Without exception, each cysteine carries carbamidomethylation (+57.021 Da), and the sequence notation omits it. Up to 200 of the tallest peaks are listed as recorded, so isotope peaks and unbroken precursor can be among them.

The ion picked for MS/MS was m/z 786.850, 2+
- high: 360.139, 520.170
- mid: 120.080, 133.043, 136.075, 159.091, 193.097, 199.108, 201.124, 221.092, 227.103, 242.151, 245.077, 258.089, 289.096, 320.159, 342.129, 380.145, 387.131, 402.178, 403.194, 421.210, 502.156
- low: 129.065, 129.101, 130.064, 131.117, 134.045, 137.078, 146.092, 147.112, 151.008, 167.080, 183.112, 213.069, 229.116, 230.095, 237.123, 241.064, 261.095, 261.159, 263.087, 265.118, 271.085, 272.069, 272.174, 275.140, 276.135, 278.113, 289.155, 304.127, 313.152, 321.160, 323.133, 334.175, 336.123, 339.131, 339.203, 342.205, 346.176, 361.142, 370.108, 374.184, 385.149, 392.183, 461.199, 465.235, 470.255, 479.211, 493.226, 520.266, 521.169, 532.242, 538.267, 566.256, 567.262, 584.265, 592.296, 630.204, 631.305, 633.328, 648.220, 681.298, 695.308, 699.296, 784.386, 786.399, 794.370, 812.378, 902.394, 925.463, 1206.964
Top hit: GYVTYDILQCPED
Estimated probability: 99%
Calculated monoisotopic mass: 1571.6814 Da
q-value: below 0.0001
Taxon: Homo sapiens
Termini: one end was not made by the enzyme
Peak annotations:
ion	m/z
y3	360.14
y4	520.17
a2	193.10
internal PE	227.10
b2	221.09
imm Y	136.08
internal PE-CO	199.11
internal CPE	387.13
y2-H2O	245.08
internal TYD	380.15
internal LQC	402.18
internal VT	201.12
b3	320.16
internal LQ	242.15
b4-H2O	403.19
y3-H2O	342.13
b4	421.21
y4-H2O	502.16
internal QC	289.10
imm C(cam)	133.04
internal CP	258.09
internal VTYD	479.21
b7-H2O	794.37
y2	263.09
y4 isotope	521.17
y3 isotope	361.14
internal TYDI	493.23
b7	812.38
b5-H2O	566.26
internal YDI	392.18
y5	648.22
internal TY	265.12
internal CP-CO	230.10
b3 isotope	321.16
b8	925.46
internal TY-CO	237.12
internal DI	229.12
a7	784.39
internal VT-H2O	183.11
imm Y isotope	137.08
b5	584.27
b6	699.30
b5-H2O isotope	567.26

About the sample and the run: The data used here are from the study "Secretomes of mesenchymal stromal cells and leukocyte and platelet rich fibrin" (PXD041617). Sample origin: Homo sapiens. Sample details: material: L-PRF conditioned medium; extract: conditioned medium, 3 kDa ultrafiltration. Proteins were cut into peptides with trypsin. The peptide ions were fragmented by HCD; the mass spectrometer was LTQ Orbitrap Elite.